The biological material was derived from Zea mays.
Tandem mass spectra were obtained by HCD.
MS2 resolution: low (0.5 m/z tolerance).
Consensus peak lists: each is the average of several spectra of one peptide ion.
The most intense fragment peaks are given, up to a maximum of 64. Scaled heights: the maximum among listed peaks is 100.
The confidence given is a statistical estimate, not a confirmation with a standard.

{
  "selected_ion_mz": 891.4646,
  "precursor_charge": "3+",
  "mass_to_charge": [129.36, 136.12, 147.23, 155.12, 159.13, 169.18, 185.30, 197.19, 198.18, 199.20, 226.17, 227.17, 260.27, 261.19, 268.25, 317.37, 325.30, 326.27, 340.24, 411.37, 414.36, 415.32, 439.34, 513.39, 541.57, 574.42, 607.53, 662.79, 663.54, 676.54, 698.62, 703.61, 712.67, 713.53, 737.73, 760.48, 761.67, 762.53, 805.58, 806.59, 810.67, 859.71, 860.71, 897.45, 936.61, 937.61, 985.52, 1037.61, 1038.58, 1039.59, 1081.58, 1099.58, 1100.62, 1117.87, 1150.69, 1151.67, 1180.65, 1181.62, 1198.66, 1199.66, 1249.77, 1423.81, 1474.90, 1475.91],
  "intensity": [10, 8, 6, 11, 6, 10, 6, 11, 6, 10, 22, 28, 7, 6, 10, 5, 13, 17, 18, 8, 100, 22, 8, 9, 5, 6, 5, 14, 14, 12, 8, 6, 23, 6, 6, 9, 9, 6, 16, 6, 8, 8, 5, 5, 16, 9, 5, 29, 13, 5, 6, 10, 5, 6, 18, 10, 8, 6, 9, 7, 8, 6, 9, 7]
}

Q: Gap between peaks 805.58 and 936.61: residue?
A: The residue mass of methionine (M) is 131.04, which matches the gap of 131.03.

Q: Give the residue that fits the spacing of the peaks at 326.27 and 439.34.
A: Subtraction gives 113.07, which matches the residue mass of leucine or isoleucine (L/I) (113.08).

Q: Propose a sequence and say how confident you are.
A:
1. VPEIYWAHTTPQVLTMEYVPGIK, near certain

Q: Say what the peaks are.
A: Imm-Y (136.12) | y1 (147.23) | Imm-W (159.13) | a2 (169.18) | b2 (197.19) | y2 (260.27) | y3 (317.37) | b3 (326.27) | a4 (411.37) | y4 (414.36) | y4 M+1 (415.32) | b4 (439.34) | y5 (513.39) | a5 (574.42) | y6 (676.54) | b12-H2O++ (703.61) | b12++ (712.67) | a6 (760.48) | y7 (805.58) | y7 M+1 (806.59) | y8 (936.61) | y8 M+1 (937.61) | y9 (1037.61) | y9 M+1 (1038.58) | y19++ (1117.87) | y10 (1150.69) | y10 M+1 (1151.67) | b10-H2O (1180.65) | b10-H2O M+1 (1181.62) | b10 (1198.66) | b10 M+1 (1199.66) | y11 (1249.77) | b12 (1423.81) | y13 (1474.90) | y13 M+1 (1475.91)

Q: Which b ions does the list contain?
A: b2, b3, b4, b10 and b12.

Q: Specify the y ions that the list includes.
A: y1, y2, y3, y4, y5, y6, y7, y8, y9, y10, y11, y13 and y19.